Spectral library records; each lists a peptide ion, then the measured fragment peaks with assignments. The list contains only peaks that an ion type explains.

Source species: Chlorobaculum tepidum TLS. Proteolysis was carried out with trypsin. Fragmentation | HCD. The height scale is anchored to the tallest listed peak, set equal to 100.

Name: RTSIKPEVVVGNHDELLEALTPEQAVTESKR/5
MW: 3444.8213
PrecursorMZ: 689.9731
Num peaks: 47
197.128 8 int(LT-H2O)
199.107 33 int(TP)
201.087 8 int(EA)
201.123 9 int(SI)
215.139 11 int(LT)
227.102 50 int(PE)
303.213 9 y2
314.171 13 int(LEA)
355.161 36 int(PEQ)
390.246 18 y3
426.198 12 int(PEQA)
430.278 8 a4
456.268 16 b8^2
458.272 15 b4
505.803 19 b9^2
511.610 39 b14^3
519.289 18 y4
554.625 68 b15^3
554.959 80 b15^3 M+1
564.292 9 y10-NH3^2
572.801 47 y10^2
586.367 45 b5
592.320 53 b16^3
620.336 71 y5
623.324 17 y11^2
630.013 15 b17^3
630.349 22 b17^3 M+1
673.028 46 b18^3
696.706 29 b19^3
697.042 40 b19^3 M+1
709.399 8 b13^2
719.404 58 y6
766.911 21 b14^2
790.442 66 y7
831.433 27 b15^2
831.935 34 b15^2 M+1
887.975 50 b16^2
901.477 18 y8-NH3
918.499 53 y8
944.516 28 b17^2
1009.038 43 b18^2
1036.050 8 b19-NH3^2
1044.557 55 b19^2
1047.541 20 y9
1127.568 9 y10-NH3
1144.595 100 y10
1245.641 13 y11
P(correct): 99%

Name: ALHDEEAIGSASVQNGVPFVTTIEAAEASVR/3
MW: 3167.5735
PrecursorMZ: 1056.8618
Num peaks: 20
217.133 15 int(PF-CO)
245.128 23 int(PF)
322.187 7 b3
344.197 15 int(VPF)
432.255 12 y4
437.213 9 b4
566.254 10 b5
695.297 15 b6
703.372 14 y7
766.336 45 b7
832.414 30 y8
879.420 25 b8
936.446 15 b9
945.499 11 y9
1046.552 15 y10
1076.509 10 b11-H2O
1147.595 28 y11
1163.522 8 b12-H2O
1393.729 13 y13
1490.783 100 y14
P(correct): 99%

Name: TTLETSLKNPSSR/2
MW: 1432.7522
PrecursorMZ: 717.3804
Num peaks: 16
185.091 54 b2-H2O
203.102 49 b2
215.139 19 int(TL)
298.176 48 b3-H2O
446.235 71 y4
495.272 31 y9^2
560.278 51 y5
616.334 36 y11^2
616.834 46 y11^2 M+1
688.374 60 y6
801.456 43 y7
888.489 100 y8
989.535 77 y9
1100.568 47 y10-H2O
1118.585 38 y10
1231.661 42 y11
P(correct): 99%

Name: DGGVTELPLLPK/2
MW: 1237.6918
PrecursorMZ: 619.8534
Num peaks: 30
183.149 9 int(LP-CO)
201.123 7 int(VT)
203.103 4 int(TE-CO)
211.144 14 int(LP)
212.067 6 b3-H2O
226.155 11 y2-H2O
227.175 3 int(LL)
230.077 100 b3
231.098 10 int(TE)
240.134 4 int(GVT-H2O)
244.165 61 y2
258.145 3 int(GVT)
301.151 28 a4
324.228 20 int(LPL)
326.171 4 int(TEL-H2O)
329.146 11 b4
340.187 3 int(ELP)
344.182 6 int(TEL)
357.250 11 y3
412.184 5 b5-H2O
430.195 3 b5
437.314 4 int(LPLL)
441.234 6 int(TELP)
453.271 8 int(ELPL)
541.226 7 b6-H2O
567.387 38 y5
654.304 4 b7-H2O
680.471 24 y6
809.512 21 y7
910.560 77 y8
P(correct): 99%